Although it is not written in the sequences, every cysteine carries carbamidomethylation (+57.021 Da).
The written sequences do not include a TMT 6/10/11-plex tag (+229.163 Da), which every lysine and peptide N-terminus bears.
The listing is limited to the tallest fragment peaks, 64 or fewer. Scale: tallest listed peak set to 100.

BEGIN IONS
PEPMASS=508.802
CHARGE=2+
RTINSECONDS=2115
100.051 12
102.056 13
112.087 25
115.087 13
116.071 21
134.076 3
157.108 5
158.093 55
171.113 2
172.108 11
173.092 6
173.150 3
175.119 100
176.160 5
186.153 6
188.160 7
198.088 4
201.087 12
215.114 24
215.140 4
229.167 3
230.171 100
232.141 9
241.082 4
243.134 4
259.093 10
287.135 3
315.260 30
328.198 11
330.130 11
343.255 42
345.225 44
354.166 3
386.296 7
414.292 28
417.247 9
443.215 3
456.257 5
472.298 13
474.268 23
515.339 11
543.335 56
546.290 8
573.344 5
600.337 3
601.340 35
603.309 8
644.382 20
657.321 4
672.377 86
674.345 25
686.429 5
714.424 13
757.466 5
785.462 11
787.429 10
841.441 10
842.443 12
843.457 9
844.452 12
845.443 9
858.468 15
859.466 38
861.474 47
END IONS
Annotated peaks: y1 (175.119); y2 (232.141); y3 (345.225); y4 (474.268); y5 (603.309); y6 (674.345); b1 (343.255); b2 (414.292); b3 (543.335); b4 (672.377); b5 (785.462); y1-H2O (157.108); y1-NH3 (158.093); y2-NH3 (215.114); y3-NH3 (328.198); y4-H2O (456.257); y6-NH3 (657.321); a1 (315.260); a2 (386.296); a3 (515.339); a4 (644.382); a5 (757.466); int LG (171.113); int AE-CO (173.092); int AE (201.087); int EL-CO (215.140); int EE-H2O (241.082); int EL (243.134); int EE (259.093); int AEE (330.130); int AEEL (443.215); immonium E (102.056); immonium R-NH3 (112.087); whole tag (230.171)
First choice: LAEELGR (90%)
Mods: only the fixed ones | Calculated monoisotopic mass: 1015.5865 Da | Intensity explained: 70% | Order not fixed by the main ion series: none

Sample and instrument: The origin of the sample is Mus musculus. Sample conditions: strain: C57BL/6 background; material: tibialis anterior muscle; health: mixed: healthy and Duchenne muscular dystrophy models; time: 16 weeks of age; multiplexed genotypes: wild type, mdx, mdx52 (3 mice each); fraction: IEF fraction 46. Digestion of the proteins employed trypsin. MS2 spectra: HCD, acquired on Q Exactive.